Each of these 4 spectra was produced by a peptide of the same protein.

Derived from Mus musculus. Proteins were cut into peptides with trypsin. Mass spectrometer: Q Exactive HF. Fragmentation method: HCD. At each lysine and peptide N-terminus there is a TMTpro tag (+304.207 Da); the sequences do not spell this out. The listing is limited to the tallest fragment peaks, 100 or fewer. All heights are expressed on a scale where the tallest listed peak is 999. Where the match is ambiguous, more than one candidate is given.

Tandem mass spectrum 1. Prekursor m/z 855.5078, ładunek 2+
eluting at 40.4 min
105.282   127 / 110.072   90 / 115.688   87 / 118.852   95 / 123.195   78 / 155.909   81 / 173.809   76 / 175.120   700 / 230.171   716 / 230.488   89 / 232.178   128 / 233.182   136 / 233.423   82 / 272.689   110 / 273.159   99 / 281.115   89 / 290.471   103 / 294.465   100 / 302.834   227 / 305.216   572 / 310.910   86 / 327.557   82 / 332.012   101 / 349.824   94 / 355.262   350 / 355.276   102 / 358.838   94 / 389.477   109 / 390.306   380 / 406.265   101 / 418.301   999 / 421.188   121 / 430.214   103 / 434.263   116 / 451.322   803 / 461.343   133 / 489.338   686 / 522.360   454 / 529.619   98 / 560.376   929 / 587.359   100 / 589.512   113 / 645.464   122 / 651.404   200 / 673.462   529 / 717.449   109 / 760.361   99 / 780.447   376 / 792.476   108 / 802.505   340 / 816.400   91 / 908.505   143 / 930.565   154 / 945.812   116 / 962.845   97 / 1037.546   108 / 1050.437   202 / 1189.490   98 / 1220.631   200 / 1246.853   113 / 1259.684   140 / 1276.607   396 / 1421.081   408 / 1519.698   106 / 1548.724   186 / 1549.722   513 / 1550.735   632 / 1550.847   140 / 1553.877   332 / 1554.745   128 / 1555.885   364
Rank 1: LAALEQEEAK
Probability correct: 0.99
Marked peaks: 305.22 -> tag ion, 390.31 -> a1, 418.30 -> b1, 451.32 -> y1, 461.34 -> a2, 489.34 -> b2, 522.36 -> y2, 560.38 -> b3, 645.46 -> a4, 651.40 -> y3, 673.46 -> b4, 780.45 -> y4, 802.51 -> b5, 908.51 -> y5, 930.57 -> b6, 1037.55 -> y6, 1259.68 -> b9

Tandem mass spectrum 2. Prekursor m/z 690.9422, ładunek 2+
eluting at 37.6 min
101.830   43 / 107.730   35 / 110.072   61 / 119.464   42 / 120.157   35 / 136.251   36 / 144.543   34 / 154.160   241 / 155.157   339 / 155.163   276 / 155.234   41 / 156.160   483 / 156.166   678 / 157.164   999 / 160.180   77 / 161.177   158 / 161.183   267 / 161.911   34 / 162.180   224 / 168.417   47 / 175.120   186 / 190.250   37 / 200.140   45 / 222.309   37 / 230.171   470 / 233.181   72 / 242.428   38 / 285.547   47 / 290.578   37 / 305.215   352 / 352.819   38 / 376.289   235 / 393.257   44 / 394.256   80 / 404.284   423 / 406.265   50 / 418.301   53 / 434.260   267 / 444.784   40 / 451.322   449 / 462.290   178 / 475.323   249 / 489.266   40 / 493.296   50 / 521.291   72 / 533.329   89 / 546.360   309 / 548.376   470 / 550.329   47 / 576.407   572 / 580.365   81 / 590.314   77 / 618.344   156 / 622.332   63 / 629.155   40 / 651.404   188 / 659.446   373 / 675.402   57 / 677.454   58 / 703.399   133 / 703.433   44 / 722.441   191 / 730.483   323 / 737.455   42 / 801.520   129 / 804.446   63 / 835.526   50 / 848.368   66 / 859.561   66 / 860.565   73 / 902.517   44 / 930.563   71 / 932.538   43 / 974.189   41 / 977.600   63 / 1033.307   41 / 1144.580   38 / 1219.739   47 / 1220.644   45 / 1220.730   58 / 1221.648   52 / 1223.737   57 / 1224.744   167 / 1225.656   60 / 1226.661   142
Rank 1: VAALAAEK
Probability correct: 0.99
Marked peaks: 305.22 -> tag ion, 376.29 -> a1, 404.28 -> b1, 444.78 -> y6-H2O++, 451.32 -> y1, 475.32 -> b2, 546.36 -> b3, 580.37 -> y2, 651.40 -> y3, 659.45 -> b4, 722.44 -> y4, 730.48 -> b5, 801.52 -> b6, 835.53 -> y5, 930.56 -> b7, 977.60 -> y7

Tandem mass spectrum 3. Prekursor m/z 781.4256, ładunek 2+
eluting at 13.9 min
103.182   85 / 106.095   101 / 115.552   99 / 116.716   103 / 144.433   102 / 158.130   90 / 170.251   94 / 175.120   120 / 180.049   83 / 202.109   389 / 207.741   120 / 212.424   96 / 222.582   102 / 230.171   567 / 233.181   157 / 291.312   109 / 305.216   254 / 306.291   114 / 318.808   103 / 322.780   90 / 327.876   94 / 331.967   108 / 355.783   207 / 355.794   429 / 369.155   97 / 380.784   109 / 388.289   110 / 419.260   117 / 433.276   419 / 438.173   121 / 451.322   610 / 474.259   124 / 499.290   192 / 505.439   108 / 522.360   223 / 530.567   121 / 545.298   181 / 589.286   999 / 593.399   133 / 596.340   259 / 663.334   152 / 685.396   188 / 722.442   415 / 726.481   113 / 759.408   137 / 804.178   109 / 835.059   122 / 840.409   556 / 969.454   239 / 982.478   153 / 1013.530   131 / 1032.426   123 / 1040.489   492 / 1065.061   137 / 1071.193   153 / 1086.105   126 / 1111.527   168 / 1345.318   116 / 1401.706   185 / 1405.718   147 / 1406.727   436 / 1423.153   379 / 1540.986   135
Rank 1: QYEDEAAK
Probability correct: 0.99
Marked peaks: 305.22 -> tag ion, 433.28 -> b1, 451.32 -> y1, 522.36 -> y2, 593.40 -> y3, 596.34 -> b2, 722.44 -> y4, 840.41 -> b4, 969.45 -> b5, 1040.49 -> b6, 1111.53 -> b7

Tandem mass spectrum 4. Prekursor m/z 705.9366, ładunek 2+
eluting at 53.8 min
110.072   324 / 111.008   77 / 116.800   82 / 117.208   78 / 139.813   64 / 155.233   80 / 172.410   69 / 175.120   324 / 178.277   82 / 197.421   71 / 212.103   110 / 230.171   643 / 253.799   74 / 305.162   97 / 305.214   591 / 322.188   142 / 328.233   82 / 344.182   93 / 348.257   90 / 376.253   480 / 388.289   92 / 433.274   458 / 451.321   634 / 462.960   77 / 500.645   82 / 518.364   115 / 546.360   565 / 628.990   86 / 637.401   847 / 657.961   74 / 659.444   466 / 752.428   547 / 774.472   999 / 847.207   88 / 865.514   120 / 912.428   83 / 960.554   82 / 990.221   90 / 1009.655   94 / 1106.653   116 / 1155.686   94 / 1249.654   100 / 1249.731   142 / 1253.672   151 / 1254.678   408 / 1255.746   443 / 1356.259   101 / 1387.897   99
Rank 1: AGLIDWK
Probability correct: 0.99
Marked peaks: 305.21 -> tag ion, 348.26 -> a1, 376.25 -> b1, 433.27 -> b2, 451.32 -> y1, 518.36 -> a3, 546.36 -> b3, 637.40 -> y2, 659.44 -> b4, 752.43 -> y3, 774.47 -> b5, 865.51 -> y4, 960.55 -> b6

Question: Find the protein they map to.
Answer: Periplakin (Ppl, Q9R269).